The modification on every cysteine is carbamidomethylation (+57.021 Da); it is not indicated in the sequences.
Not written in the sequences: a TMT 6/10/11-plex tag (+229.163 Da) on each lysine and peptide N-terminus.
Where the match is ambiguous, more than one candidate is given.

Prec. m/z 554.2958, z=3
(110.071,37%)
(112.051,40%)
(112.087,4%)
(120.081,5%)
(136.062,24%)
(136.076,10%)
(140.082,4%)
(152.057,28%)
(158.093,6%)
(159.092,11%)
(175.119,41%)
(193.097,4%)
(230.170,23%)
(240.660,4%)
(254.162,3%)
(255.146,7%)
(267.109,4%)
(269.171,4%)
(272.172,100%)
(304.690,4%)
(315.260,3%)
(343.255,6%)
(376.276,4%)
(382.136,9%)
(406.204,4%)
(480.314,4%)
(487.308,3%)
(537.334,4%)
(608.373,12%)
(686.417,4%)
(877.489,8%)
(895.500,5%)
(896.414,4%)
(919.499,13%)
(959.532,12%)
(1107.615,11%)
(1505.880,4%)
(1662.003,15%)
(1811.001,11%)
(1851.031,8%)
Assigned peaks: y1 175.119, y2 272.172, b1 343.255, b2 480.314, b2++ 240.660, b3 537.334, b3++ 269.171, b4 608.373, b4++ 304.690, b6 895.500, y1-NH3 158.093, y2-H2O 254.162, y2-NH3 255.146, b6-H2O 877.489, a1 315.260, HE internal 267.109, HED internal 382.136, immonium H 110.071, immonium R-NH3 112.087, immonium W 159.092, intact tag 230.170
Peptide candidates:
  LHGAWTLHEDPR	0.99
Modifications: only the fixed ones; Elemental formula: C72[13C]4H114N21[15N]O20; Calculated monoisotopic mass: 1659.8684 Da; Precursor error: -1.7 ppm; Matched intensity: 59%; Bonds covered: 7 of 11; From protein: Calpain-5 (CAPN5, O15484); Protein positions: 359-370; Order not shown by the fragments: W5-T6, L7-D10

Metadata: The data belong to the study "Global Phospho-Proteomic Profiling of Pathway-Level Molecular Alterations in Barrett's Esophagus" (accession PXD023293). The biological source of the sample is Homo sapiens. Sample details: material: esophageal biopsy; multiplexed: Barrett's esophagus, paired adjacent normal and non-Barrett's control biopsies. Protein cleavage by trypsin. The peptides were measured on Q Exactive HF-X. Note that fragments of known charge are reported as if singly charged.